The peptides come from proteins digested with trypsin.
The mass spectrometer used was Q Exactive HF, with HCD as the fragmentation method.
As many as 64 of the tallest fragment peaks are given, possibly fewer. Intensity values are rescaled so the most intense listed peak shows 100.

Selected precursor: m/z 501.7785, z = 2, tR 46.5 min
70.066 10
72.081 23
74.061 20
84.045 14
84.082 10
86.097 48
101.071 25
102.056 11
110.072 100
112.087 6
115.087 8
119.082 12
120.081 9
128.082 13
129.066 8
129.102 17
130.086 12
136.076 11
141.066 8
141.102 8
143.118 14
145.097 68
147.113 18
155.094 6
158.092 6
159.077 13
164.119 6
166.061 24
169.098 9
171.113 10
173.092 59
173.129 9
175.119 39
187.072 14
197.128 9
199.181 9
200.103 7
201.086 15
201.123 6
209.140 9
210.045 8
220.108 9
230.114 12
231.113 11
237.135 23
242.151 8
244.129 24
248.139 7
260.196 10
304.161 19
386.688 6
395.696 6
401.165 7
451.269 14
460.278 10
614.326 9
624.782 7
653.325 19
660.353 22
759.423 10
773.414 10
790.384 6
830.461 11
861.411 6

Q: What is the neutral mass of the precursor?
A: 1001.542 Da [(m/z − 1.00728) × 2].

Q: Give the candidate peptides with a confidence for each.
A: TAAVAEAELK - 0.99

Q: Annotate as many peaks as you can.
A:
ion	m/z
imm(V)	72.08
a1+	74.06
imm(E-H2O)	84.05
imm(K-NH3)	84.08
imm(L/I)	86.10
imm(E)	102.06
y1-H2O+	129.10
y1-NH3+	130.09
a2+	145.10
y1+	147.11
b2+	173.09
internal AAV	242.15
b3+	244.13
y2+	260.20
internal AEAE	401.17
y4+	460.28
y6+	660.35
y7+	759.42
y8+	830.46

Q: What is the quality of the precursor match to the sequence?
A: Referenced to the computed m/z of 501.7769, the error is +3.1 ppm.

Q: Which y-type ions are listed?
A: y1, y2, y4, y6, y7 and y8.

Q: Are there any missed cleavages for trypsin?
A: No, none.